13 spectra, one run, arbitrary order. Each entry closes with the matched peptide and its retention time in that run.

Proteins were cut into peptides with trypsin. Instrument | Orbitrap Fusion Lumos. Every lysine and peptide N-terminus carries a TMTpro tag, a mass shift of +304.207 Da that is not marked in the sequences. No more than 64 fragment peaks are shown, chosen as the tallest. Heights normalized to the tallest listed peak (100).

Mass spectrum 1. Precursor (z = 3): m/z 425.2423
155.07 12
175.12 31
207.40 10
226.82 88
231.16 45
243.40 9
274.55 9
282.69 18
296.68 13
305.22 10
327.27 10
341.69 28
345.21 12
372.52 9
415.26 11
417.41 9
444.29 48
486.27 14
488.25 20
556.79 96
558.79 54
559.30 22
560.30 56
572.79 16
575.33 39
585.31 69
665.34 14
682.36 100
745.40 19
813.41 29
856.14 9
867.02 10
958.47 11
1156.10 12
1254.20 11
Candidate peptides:
  RMPPANQR | 99%
Peak labels: y1 +R (175.12); y4 +ANQ (488.25); y5 +P (585.31); y6 +P (682.36); y6^2+ (341.69); y7 +M (813.41); b1^2+ +R (231.16); b2^2+ +M (296.68); b3^2+ +P (345.21); b6^2+ +PAN (486.27); y6-17 (665.34); b2-17 (575.33); whole tag (305.22)
tR = 25.9 min

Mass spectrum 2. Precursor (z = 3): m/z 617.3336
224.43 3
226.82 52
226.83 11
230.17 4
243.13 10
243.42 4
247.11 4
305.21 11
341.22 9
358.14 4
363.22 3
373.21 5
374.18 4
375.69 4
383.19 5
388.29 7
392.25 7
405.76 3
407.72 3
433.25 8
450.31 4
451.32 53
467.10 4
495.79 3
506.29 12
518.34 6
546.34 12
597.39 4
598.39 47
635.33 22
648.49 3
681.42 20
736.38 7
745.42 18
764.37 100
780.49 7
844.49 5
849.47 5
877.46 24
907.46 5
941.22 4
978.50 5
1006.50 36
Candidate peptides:
  SNEEIEVM[Oxidation]FK | 99%
Peak labels: y1 +K (451.32); y2 +F (598.39); y3 +M[Oxidation] (745.42); y3^2+ (373.21); y4 +V (844.49); b1 +S (392.25); b2 +N (506.29); b3 +E (635.33); b4 +E (764.37); b5 +I (877.46); b6 +E (1006.50); y3-64 (681.42); y3-64^2+ (341.22); y4-64 (780.49); a4 (736.38); a6 (978.50); int(EI) (243.13); int(VM[Oxidation]) (247.11); whole tag (305.21)
tR = 65.6 min

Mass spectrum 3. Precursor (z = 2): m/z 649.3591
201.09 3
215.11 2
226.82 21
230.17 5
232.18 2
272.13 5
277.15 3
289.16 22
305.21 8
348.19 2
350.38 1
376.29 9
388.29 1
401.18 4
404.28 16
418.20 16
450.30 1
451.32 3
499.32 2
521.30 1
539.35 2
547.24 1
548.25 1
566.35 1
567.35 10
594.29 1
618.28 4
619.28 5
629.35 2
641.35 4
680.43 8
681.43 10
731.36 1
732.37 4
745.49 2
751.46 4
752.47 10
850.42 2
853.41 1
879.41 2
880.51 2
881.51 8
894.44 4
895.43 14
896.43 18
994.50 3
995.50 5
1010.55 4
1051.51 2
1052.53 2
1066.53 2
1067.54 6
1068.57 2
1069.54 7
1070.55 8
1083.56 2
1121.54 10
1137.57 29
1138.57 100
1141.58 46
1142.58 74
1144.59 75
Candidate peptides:
  VYLAEEGGR | 99%
Peak labels: y3 +GGR (289.16); y4 +E (418.20); y5 +E (547.24); y6 +A (618.28); y7 +L (731.36); y8 +Y (894.44); b1 +V (404.28); b2 +Y (567.35); b3 +L (680.43); b4 +A (751.46); b5 +E (880.51); y2-17 (215.11); y3-17 (272.13); y4-17 (401.18); a1 (376.29); a2 (539.35); whole tag (305.21)
tR = 51.6 min

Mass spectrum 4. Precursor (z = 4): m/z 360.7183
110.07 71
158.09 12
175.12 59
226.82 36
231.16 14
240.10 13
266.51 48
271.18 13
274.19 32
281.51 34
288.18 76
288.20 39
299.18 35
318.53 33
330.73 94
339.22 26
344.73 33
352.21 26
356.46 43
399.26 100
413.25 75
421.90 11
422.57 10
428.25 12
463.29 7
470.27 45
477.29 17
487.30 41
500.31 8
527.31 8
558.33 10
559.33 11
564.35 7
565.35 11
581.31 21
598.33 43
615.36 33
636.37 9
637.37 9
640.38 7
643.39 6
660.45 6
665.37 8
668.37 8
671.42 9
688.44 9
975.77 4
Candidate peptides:
  RNIHQQALR | 99%
Peak labels: y1 +R (175.12); y2 +L (288.20); y4 +QA (487.30); y5 +Q (615.36); b1^2+ +R (231.16); b2^2+ +N (288.18); b3 +I (688.44); b3^2+ (344.73); b4^2+ +H (413.25); b5^2+ +Q (477.29); b5^3+ (318.53); y1-17 (158.09); y2-17 (271.18); y4-17 (470.27); y5-17 (598.33); b2-17 (558.33); b3-17 (671.42); a3 (660.45); precursor-17^4+ (356.46); immonium H (110.07)
tR = 24.8 min

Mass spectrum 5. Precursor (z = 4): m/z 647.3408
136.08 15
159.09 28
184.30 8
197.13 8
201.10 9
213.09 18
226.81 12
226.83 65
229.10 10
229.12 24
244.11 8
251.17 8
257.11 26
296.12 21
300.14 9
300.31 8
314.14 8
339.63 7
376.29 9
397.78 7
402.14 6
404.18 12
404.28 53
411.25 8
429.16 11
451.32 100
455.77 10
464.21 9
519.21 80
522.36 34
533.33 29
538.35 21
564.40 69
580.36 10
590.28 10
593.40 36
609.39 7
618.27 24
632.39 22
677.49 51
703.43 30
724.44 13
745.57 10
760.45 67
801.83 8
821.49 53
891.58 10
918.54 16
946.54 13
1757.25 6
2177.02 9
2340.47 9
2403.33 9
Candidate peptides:
  VEVAGWVEDPDTYPMAAK | 99%
Peak labels: y1 +K (451.32); y2 +A (522.36); y3 +A (593.40); y4 +M (724.44); y5 +P (821.49); y5^2+ (411.25); b1 +V (404.28); b2 +E (533.33); b3 +V (632.39); b4 +A (703.43); b5 +G (760.45); b6 +W (946.54); a1 (376.29); a6 (918.54); int(PM-28) (201.10); int(DP) (213.09); int(PM) (229.10); int(EV) (229.12); int(GW) (244.11); int(PDT-18) (296.12); int(PMA) (300.14); int(PDT) (314.14); int(DPDT) (429.16); immonium Y (136.08); immonium W (159.09)
tR = 82.9 min

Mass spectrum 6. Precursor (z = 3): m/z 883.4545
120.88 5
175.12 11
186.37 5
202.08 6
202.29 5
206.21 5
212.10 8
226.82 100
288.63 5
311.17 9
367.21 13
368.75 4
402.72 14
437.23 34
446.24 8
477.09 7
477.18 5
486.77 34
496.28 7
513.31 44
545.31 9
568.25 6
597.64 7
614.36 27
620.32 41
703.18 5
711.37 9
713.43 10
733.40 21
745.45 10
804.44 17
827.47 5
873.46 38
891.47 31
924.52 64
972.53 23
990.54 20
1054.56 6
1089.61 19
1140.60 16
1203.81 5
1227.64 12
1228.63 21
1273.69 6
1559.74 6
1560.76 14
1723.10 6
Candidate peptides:
  DAELASVVSNMSSEPNVTPQIR | 99%
Peak labels: y1 +R (175.12); y4 +PQI (513.31); y5 +T (614.36); y6 +V (713.43); y7 +N (827.47); y8 +P (924.52); y10 +SE (1140.60); y11 +S (1227.64); y14 +SNM (1559.74); b3 +DAE (620.32); b4 +L (733.40); b5 +A (804.44); b6 +S (891.47); b7 +V (990.54); b8 +V (1089.61); y4-17 (496.28); b6-18 (873.46); b7-18 (972.53); int(SN) (202.08); int(PN) (212.10); int(PNV) (311.17)
tR = 79.1 min

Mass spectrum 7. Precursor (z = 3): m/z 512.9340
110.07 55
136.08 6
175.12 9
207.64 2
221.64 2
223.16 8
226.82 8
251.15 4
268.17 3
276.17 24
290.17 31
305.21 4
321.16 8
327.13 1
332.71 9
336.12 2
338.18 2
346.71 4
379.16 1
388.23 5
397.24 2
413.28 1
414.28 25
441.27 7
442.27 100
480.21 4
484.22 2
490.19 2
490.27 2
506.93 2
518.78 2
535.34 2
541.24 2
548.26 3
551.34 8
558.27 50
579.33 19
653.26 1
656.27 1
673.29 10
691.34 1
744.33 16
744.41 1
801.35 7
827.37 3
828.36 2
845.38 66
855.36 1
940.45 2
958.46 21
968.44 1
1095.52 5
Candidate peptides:
  HHITADGYYR | 99%
Peak labels: y1 +R (175.12); y2 +Y (338.18); y4 +GY (558.27); y5 +D (673.29); y6 +A (744.33); y7 +T (845.38); y8 +I (958.46); y9 +H (1095.52); y9^2+ (548.26); b1 +H (442.27); b1^2+ (221.64); b2 +H (579.33); b2^2+ (290.17); b3^2+ +I (346.71); b4^2+ +T (397.24); b6^2+ +AD (490.27); b7^2+ +G (518.78); y2-17 (321.16); y3-17 (484.22); y4-17 (541.24); y5-17 (656.27); y7-18 (827.37); y7-17 (828.36); y8-18 (940.45); b4-18^2+ (388.23); a1 (414.28); a2 (551.34); precursor-18^3+ (506.93); int(HI-28) (223.16); int(HI) (251.15); int(YY) (327.13); int(DGY) (336.12); immonium H (110.07); immonium Y (136.08); whole tag (305.21)
tR = 32.5 min

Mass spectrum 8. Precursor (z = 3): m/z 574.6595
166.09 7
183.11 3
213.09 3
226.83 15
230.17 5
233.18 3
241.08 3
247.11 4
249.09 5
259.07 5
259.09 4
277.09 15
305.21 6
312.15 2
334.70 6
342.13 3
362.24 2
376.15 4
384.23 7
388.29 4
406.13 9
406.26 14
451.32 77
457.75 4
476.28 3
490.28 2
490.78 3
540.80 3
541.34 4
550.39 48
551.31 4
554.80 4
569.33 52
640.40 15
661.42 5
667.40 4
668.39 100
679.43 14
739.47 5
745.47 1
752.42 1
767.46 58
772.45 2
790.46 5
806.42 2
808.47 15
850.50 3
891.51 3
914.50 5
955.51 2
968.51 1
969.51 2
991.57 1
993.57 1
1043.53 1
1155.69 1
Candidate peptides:
  TYVVM[Oxidation]EEVK | 99%
Peak labels: y1 +K (451.32); y2 +V (550.39); y3 +E (679.43); y4 +E (808.47); y5 +M[Oxidation] (955.51); b1 +T (406.26); b2 +Y (569.33); b3 +V (668.39); b4 +V (767.46); b5 +M[Oxidation] (914.50); b6 +E (1043.53); y3-18 (661.42); y4-18 (790.46); y5-64 (891.51); b2-18 (551.31); b5-64 (850.50); a3 (640.40); a4 (739.47); int(EE-18) (241.08); int(VM[Oxidation]) (247.11); int(M[Oxidation]E-28) (249.09); int(M[Oxidation]E-18) (259.07); int(EE) (259.09); int(M[Oxidation]E) (277.09); int(VM[Oxidation]E) (376.15); int(M[Oxidation]EE) (406.13); whole tag (305.21)
tR = 57.6 min

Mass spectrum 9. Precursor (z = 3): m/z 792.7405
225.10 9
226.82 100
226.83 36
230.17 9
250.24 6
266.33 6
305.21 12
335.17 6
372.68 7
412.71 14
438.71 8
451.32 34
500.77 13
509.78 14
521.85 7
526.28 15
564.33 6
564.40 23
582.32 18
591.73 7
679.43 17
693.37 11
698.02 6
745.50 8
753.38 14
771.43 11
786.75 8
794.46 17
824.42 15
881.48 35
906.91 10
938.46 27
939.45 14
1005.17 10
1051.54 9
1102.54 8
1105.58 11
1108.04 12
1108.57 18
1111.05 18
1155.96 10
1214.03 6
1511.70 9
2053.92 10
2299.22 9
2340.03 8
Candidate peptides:
  GGYGNANIGYSHSDDIK | 99%
Peak labels: y1 +K (451.32); y2 +I (564.40); y3 +D (679.43); y4 +D (794.46); y5 +S (881.48); y6^2+ +H (509.78); y7 +S (1105.58); b3 +GGY (582.32); b5 +GN (753.38); b6 +A (824.42); b7 +N (938.46); b8 +I (1051.54); b9 +G (1108.57); b15^2+ (906.91); y6-18^2+ (500.77); int(SH) (225.10); whole tag (305.21)
tR = 50.6 min

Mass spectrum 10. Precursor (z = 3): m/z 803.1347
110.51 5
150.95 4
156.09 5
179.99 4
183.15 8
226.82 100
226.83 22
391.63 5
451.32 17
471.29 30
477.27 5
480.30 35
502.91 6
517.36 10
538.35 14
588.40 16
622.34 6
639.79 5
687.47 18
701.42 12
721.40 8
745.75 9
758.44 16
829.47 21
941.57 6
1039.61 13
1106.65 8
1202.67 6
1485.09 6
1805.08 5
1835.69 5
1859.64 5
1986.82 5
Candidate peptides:
  LVAVGNTFVYPIAGYSK | 99%
Peak labels: y1 +K (451.32); y2 +S (538.35); y3 +Y (701.42); y4 +G (758.44); y5 +A (829.47); y7 +PI (1039.61); y8 +Y (1202.67); b2 +LV (517.36); b3 +A (588.40); b4 +V (687.47); b8 (1106.65); b7-18 (941.57)
tR = 86.7 min

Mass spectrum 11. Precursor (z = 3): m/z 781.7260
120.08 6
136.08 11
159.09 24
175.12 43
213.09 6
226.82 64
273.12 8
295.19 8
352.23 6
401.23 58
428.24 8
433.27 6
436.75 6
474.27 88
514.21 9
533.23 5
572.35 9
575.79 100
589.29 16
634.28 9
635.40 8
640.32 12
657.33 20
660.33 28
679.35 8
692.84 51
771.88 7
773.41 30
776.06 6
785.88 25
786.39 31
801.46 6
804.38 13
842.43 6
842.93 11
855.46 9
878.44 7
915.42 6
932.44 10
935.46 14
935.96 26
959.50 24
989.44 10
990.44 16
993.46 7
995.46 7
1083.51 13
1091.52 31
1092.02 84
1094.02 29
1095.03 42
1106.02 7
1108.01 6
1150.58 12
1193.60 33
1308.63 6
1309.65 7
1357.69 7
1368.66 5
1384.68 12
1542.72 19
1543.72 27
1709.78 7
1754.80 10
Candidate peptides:
  QRPDAYDYAWLADALDR | 99%
Peak labels: y1 +R (175.12); y4 +ALD (474.27); y5 +D (589.29); y6 +A (660.33); y7 +L (773.41); y8 +W (959.50); y10 +YA (1193.60); y11 +D (1308.63); y13 +AY (1542.72); y15 +PD (1754.80); b1 +Q (433.27); b2^2+ +R (295.19); b4 +PD (801.46); b4^2+ (401.23); b5^2+ +A (436.75); b7 +YD (1150.58); b7^2+ (575.79); b8^2+ +Y (657.33); b9 +A (1384.68); b9^2+ (692.84); b10^2+ +W (785.88); b11^2+ +L (842.43); b13^2+ +AD (935.46); y2-17 (273.12); b2-17 (572.35); b5-17 (855.46); b5-17^2+ (428.24); precursor-17^3+ (776.06); int(PD) (213.09); immonium Y (136.08); immonium W (159.09); b10^2+ isotope (786.39); b11^2+ isotope (842.93); b13^2+ isotope (935.96); y13 isotope (1543.72)
tR = 83.2 min

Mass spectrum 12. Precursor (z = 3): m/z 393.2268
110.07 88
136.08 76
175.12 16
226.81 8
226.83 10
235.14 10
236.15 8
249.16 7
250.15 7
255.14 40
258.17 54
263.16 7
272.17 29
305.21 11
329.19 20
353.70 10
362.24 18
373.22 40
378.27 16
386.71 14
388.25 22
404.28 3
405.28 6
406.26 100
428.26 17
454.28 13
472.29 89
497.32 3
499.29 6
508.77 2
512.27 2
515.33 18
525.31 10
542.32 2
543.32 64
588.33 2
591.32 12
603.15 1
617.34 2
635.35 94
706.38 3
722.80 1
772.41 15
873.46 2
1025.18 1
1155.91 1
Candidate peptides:
  THYVTPR | 98%
Peak labels: y1 +R (175.12); y3 +TP (373.22); y4 +V (472.29); y5 +Y (635.35); y6 +H (772.41); y6^2+ (386.71); b1 +T (406.26); b2 +H (543.32); b2^2+ (272.17); b3 +Y (706.38); b3^2+ (353.70); y2-17 (255.14); y4-18 (454.28); y5-18 (617.34); b2-18 (525.31); b2-18^2+ (263.16); a1 (378.27); a2 (515.33); immonium H (110.07); immonium Y (136.08); whole tag (305.21)
tR = 30.1 min

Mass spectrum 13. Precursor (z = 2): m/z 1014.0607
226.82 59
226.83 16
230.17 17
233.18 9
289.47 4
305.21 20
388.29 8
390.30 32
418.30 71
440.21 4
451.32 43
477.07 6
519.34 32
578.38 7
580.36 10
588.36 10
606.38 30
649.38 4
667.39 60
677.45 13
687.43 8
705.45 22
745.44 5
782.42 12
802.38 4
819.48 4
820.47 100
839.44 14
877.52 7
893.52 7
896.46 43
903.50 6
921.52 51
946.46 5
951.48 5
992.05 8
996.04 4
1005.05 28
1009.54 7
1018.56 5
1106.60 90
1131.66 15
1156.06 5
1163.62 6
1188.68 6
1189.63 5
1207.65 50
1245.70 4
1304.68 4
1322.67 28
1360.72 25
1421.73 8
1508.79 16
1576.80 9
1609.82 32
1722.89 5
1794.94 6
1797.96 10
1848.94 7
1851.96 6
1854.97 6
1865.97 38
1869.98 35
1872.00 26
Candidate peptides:
  ITSVDTPLGGDSEK | 99%
Peak labels: y1 +K (451.32); y2 +E (580.36); y3 +S (667.39); y4 +D (782.42); y5 +G (839.44); y6 +G (896.46); y7 +L (1009.54); y8 +P (1106.60); y9 +T (1207.65); y10 +D (1322.67); y11 +V (1421.73); y12 +S (1508.79); y13 +T (1609.82); b1 +I (418.30); b2 +T (519.34); b3 +S (606.38); b4 +V (705.45); b5 +D (820.47); b6 +T (921.52); b7 +P (1018.56); b8 +L (1131.66); b9 +G (1188.68); b10 +G (1245.70); b11 +D (1360.72); b13 +SE (1576.80); y3-18 (649.38); y9-18 (1189.63); b3-18 (588.36); b4-18 (687.43); b6-18 (903.50); a1 (390.30); a3 (578.38); a4 (677.45); a6 (893.52); precursor-18^2+ (1005.05); int(PLGGD) (440.21); whole tag (305.21)
tR = 65.2 min